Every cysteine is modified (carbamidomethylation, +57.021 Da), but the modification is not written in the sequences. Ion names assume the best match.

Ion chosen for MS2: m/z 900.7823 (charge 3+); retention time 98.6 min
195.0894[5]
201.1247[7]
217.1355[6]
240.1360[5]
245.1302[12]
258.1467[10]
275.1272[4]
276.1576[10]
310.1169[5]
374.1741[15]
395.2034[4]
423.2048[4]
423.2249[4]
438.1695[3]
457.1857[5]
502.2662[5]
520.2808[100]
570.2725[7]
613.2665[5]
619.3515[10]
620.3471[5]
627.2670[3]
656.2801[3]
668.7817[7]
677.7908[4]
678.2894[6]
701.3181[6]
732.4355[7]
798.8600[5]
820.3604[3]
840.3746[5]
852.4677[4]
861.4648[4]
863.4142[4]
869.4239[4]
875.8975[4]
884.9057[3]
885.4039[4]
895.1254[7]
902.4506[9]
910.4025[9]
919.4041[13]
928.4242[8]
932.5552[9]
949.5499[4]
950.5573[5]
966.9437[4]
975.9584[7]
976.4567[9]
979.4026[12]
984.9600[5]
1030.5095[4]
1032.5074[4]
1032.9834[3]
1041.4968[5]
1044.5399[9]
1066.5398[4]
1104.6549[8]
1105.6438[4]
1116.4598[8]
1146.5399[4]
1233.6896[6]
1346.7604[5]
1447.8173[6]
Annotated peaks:
ion	m/z
int(GH)	195.0894
a2	201.1247
int(PF-CO)	217.1355
int(PF)	245.1302
a3	258.1467
int(HH)	275.1272
y2	276.1576
int(N[+0.9840]GH)	310.1169
int(PFE)	374.1741
b4	423.2048
y3	423.2249
int(N[+0.9840]GHF)	457.1857
y4-H2O	502.2662
y4	520.2808
b5	570.2725
y5	619.3515
b10++	627.2670
b11-H2O++	668.7817
b11++	677.7908
b11++ isotope	678.2894
y6	732.4355
b13++	798.8600
b14-H2O++	840.3746
y15-H2O++	852.4677
y15++	861.4648
b15-H2O++	875.8975
b15++	884.9057
b15++ isotope	885.4039
precursor-NH3+++	895.1254
b16-H2O++	919.4041
b16++	928.4242
y8	932.5552
b17-H2O++	975.9584
b17-NH3++	976.4567
b8	979.4026
b17++	984.9600
b18-H2O++	1032.5074
b18-NH3++	1032.9834
b18++	1041.4968
y10	1104.6549
b9	1116.4598
y11	1233.6896
y12	1346.7604
y13	1447.8173
Matches:
  IN[+0.9840]GHFM[+15.9949]FDHHTIETASILVPFEK [0.90]
Chemical formula: C124H182N30O36S
Calculated monoisotopic mass: 2699.3054 Da
Share of listed intensity explained: 79%
Backbone bonds with an ion: 15 of 22
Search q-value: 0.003
Order not shown by the fragments: I1-H4, M6-D8, T14-A15, E22-K23

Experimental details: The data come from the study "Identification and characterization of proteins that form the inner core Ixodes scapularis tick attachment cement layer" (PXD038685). The study's record names Ixodes scapularis and Oryctolagus cuniculus. Recorded for this sample: extract: urea protein extract, trypsin digest. The enzyme used for digestion was trypsin. Instrument: Q Exactive HF.